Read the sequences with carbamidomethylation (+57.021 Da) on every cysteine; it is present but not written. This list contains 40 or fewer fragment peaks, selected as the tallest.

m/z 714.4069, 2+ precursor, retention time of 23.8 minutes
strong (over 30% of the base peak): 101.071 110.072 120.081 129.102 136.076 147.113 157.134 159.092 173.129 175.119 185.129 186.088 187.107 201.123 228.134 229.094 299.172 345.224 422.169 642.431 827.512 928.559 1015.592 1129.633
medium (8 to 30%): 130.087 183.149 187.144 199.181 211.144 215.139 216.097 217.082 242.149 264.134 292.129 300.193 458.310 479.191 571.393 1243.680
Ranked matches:
1) AINNSTNAALLAVR: 0.90
PTMs: none | Chemical formula: C60H106N20O20 | Monoisotopic mass: 1426.7892 Da | Intensity explained: 38% | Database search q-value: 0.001 | Protein's organism: Saccharomyces cerevisiae | Precursor neutral mass: 1426.799 Da | Peptide ends: one end was not made by the enzyme
Fragment ions: 175.119 is y1, 345.224 is y3, 458.310 is y4, 571.393 is y5, 642.431 is y6, 827.512 is y8, 928.559 is y9, 1015.592 is y10, 1129.633 is y11, 1243.680 is y12, 185.129 is b2, 299.172 is b3, 157.134 is a2

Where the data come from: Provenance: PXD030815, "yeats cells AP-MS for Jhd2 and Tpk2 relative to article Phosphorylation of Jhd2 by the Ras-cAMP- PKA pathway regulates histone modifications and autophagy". The sample was obtained from Saccharomyces cerevisiae. The study asks how glucose availability, via the Ras-cAMP-PKA pathway, regulates histone H3K4 trimethylation through phosphorylation of the demethylase Jhd2 by the PKA subunit Tpk2. Affinity purification-mass spectrometry of tagged Jhd2 and Tpk2 from yeast was used to find interacting proteins and to map Jhd2 phosphorylation sites (S321, S340). Yeast grown in YPD to OD600 1.0; bead-beater lysis; anti-FLAG or IgG bead pull-down of tagged bait; on-bead reduction, alkylation, trypsin digestion; C18 desalting; nanoLC (PepMap C18, 70 min gradient) on Q Exactive HF, DDA; Proteome Discoverer search with phosphosites. Sample details: material: affinity-purified protein complexes from cell lysate; medium: YPD rich medium; time: grown to OD600 1.0; extract: anti-FLAG or IgG bead affinity purification, on-bead trypsin digest. Proteins were subjected to digestion with trypsin. The measurements used Q Exactive HF as the mass spectrometer and HCD for fragmentation.